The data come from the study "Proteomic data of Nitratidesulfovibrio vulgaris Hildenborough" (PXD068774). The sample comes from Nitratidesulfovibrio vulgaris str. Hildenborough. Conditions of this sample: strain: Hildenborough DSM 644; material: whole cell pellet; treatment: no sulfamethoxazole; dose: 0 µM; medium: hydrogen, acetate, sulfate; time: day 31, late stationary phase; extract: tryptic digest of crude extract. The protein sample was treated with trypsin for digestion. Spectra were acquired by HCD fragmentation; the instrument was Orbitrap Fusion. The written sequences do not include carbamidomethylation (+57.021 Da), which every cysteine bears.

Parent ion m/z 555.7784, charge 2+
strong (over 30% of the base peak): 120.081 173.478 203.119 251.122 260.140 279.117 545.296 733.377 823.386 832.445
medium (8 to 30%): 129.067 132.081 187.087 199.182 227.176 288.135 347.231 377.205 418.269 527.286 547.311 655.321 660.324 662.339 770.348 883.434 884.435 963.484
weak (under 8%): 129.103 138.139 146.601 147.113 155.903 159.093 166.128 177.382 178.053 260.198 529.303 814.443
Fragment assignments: 147.11 (y1 +K); 377.21 (y3 +TE); 129.10 (y1-18); 733.38 (y6-18); 120.08 (imm(F))
Leading candidate: MDIGK[Acetyl]FTEK (more likely than not, 70%); alternatively [Acetyl]-MDIGKFTEK (less likely, 15%); alternatively something unlisted (less likely, 15%)
Same sequence; the site is what is uncertain.
Protein: Chaperone protein ClpB (clpB, Q72AW6); Location: 1-9; Species: Nitratidesulfovibrio vulgaris; Precursor neutral mass: 1109.542 Da